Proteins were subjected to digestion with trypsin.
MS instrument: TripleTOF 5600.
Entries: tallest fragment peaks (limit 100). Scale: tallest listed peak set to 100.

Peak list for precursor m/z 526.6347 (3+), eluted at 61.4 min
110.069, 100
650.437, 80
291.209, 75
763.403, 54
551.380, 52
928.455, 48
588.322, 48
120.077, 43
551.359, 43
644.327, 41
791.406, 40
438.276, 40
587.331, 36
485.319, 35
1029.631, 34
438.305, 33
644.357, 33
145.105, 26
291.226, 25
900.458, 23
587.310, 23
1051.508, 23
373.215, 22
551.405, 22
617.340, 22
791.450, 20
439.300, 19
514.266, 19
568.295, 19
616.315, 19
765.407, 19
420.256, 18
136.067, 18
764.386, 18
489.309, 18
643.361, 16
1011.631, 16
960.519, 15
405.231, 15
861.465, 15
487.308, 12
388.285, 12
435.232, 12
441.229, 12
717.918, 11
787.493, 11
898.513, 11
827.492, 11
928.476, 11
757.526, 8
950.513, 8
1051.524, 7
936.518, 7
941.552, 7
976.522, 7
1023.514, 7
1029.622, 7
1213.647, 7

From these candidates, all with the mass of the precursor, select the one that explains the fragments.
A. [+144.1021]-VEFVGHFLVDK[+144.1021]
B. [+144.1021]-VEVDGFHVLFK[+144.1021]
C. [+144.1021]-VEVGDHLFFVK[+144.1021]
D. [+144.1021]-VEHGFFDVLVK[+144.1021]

The answer is B. Matching the b and y ions to the spectrum gives 3 for A, 11 for B, 3 for C and 2 for D.

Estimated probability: 0.99
What each peak is: [(291.21, "y1"), (438.28, "y2"), (551.36, "y3"), (650.44, "y4"), (787.49, "y5"), (373.22, "b2"), (587.31, "b4"), (644.33, "b5"), (791.41, "b6"), (928.46, "b7"), (514.27, "b8^2+"), (644.36, "b10^2+"), (763.40, "a6"), (900.46, "a7"), (110.07, "H immonium"), (120.08, "F immonium")]